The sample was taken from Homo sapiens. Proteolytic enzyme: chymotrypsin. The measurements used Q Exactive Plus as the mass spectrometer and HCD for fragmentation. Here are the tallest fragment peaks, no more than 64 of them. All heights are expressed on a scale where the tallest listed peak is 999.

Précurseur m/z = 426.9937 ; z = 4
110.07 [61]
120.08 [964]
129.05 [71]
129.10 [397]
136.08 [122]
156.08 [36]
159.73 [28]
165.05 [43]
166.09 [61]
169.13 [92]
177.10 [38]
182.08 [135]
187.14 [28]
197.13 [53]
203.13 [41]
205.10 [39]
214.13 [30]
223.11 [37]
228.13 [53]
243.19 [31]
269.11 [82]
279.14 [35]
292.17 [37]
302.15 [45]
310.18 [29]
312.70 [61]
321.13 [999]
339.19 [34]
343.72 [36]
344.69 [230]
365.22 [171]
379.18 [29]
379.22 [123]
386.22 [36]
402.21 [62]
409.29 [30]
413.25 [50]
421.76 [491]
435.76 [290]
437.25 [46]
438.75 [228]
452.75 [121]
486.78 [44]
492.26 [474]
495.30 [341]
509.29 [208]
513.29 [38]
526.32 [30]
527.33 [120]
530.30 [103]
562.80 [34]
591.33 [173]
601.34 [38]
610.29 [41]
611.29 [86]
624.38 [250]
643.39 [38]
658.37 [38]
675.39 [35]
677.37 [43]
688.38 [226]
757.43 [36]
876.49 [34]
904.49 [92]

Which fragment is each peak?
y2 at 279.14, y4 at 492.26, y5 at 591.33, y6 at 688.38, y6++ at 344.69, b4 at 402.21, b5 at 530.30, b6 at 601.34, b7 at 658.37, b8 at 757.43, b8++ at 379.22, b9++ at 435.76, b10++ at 509.29, y5-CH4SO at 527.33, y6-CH4SO at 624.38, y6-CH4SO++ at 312.70, b6-H2O++ at 292.17, AGV internal at 228.13, imm F at 120.08

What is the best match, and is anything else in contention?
{"SRSAKAGVIFPVGRM[Oxidation]L": 0.99}

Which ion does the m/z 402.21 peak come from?
For m/z 402.21, the assignment is b4: the first 4 residues (SRSA), charge 1+.